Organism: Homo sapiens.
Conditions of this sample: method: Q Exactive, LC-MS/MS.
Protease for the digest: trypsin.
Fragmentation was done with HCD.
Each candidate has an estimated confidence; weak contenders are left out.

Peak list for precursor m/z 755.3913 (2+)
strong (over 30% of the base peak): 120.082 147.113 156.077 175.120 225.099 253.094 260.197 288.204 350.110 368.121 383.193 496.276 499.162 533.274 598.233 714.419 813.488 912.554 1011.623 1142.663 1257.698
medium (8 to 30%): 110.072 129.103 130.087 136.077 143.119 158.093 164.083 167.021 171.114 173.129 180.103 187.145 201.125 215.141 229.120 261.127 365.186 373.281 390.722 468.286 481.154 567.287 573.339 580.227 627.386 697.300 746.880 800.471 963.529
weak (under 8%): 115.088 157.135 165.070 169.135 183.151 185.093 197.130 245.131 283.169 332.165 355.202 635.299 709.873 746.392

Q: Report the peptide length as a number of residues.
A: 13 amino acid residues.

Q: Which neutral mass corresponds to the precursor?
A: Subtract 1.00728 from the m/z and multiply the result by 2: 1508.768 Da.

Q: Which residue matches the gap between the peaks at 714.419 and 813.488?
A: The step is 99.069; valine (V) has residue mass 99.068 and matches it.

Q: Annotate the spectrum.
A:
y1 175.12
y5 627.39
y6 714.42
y7 813.49
y8 912.55
y9 1011.62
y10 1142.66
y11 1257.70
b2 253.09
b3 368.12
b4 499.16
b5 598.23
b6 697.30
y1-NH3 158.09
b3-H2O 350.11
b4-H2O 481.15
b5-H2O 580.23
a2 225.10
p-H2O++ 746.39
p-NH3++ 746.88
internal SP 185.09
imm. H 110.07

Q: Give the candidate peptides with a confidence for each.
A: N(+0.98)HDMVVVSPILER [almost certain, 99%]

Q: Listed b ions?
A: b2, b3, b4, b5 and b6.

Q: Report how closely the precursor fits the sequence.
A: The calculated value is m/z 755.3901, and the resulting error is +1.5 ppm.

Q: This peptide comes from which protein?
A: Beta-ureidopropionase (UPB1, Q9UBR1), residues 157 to 169.

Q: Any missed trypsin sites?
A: No, none.